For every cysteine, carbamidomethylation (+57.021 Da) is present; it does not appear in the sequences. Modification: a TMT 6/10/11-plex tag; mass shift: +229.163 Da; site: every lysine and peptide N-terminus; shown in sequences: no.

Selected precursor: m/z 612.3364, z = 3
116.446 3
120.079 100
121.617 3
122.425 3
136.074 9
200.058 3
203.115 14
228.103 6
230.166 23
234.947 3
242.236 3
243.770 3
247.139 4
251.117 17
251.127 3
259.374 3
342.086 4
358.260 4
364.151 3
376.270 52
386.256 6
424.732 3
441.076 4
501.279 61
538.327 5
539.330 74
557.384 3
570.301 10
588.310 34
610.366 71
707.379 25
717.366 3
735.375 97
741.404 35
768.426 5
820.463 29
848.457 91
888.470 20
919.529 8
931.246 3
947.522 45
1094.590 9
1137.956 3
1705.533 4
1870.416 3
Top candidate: GVN(+0.98)SFLVFMAYK
How sure: confident, 99%
Modified residues: deamidation on N3
Molecular formula: C82[13C]8H137N15[15N]2O21S
Calculated mass: 1834.0105 Da
Precursor mass error: -12.6 ppm
Bonds covered: 10 of 11
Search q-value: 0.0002
Neutral mass: 1833.987 Da
Assignments:
* 120.08 = immonium F
* 136.07 = immonium Y
* 230.17 = tag ion
* 247.14 = int VF
* 358.26 = a2
* 376.27 = y1
* 386.26 = b2
* 501.28 = b3
* 539.33 = y2
* 570.30 = b4-H2O
* 588.31 = b4
* 610.37 = y3
* 707.38 = a5
* 717.37 = b5-H2O
* 735.38 = b5
* 741.40 = y4
* 820.46 = a6
* 848.46 = b6
* 888.47 = y5
* 919.53 = a7
* 947.52 = b7
* 1094.59 = b8

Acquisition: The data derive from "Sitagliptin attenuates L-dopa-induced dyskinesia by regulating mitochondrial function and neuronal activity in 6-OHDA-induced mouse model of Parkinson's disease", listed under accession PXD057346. The origin of the sample is Mus musculus. Recorded for this sample: run type: fraction series; material: striatum; mixed conditions: vehicle + L-dopa and sitagliptin + L-dopa; fraction: fraction 01. Proteins were digested with trypsin. These are HCD spectra acquired on Orbitrap Exploris 240.